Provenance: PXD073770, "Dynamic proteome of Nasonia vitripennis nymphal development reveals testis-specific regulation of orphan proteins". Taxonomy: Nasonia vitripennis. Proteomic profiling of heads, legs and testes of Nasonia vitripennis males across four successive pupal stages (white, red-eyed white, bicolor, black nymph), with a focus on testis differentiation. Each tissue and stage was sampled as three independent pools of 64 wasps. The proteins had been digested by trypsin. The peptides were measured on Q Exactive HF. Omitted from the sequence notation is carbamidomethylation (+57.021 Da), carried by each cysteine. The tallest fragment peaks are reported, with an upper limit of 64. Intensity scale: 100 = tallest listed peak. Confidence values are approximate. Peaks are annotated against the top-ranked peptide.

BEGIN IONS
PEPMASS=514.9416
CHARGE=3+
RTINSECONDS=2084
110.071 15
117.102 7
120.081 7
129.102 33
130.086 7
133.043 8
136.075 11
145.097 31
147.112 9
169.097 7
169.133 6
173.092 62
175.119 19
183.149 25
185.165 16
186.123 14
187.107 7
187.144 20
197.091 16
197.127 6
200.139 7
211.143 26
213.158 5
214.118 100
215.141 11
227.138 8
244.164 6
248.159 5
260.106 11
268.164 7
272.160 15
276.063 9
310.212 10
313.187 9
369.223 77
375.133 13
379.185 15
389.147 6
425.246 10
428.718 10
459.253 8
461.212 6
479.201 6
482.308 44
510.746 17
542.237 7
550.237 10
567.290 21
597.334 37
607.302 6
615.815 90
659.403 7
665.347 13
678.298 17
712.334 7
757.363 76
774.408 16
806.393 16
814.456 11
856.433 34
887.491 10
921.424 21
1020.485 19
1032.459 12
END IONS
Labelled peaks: Imm-C(cam) = 133.043, y1+ = 175.119, a2+ = 186.123, b2-NH3+ = 197.091, b2+ = 214.118, int. VPL = 310.212, b3+ = 313.187, y8++ = 461.212, y4+ = 479.201, y9++ = 510.746, y5+ = 550.237, y10++ = 567.290, y11-NH3++ = 607.302, y11++ = 615.815, y12++ = 665.347, y6+ = 678.298, y7+ = 806.393, y8+ = 921.424, y9+ = 1020.485
Peptide call: VNVPLVDKQACGSR - confident, 99%
Mods: only the fixed ones | Elemental formula: C64H111N21O21S | Matched intensity: 35% | Cleavages seen: 10 of 13 | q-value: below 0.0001 | Organism: Nasonia vitripennis
Likely also present: TAVCDIPPR, charge 2, m/z 514.76; its peaks: b2+ = 173.092, b3+ = 272.160, y3+ = 369.223, y4+ = 482.308, y5+ = 597.334, y6+ = 757.363, y7+ = 856.433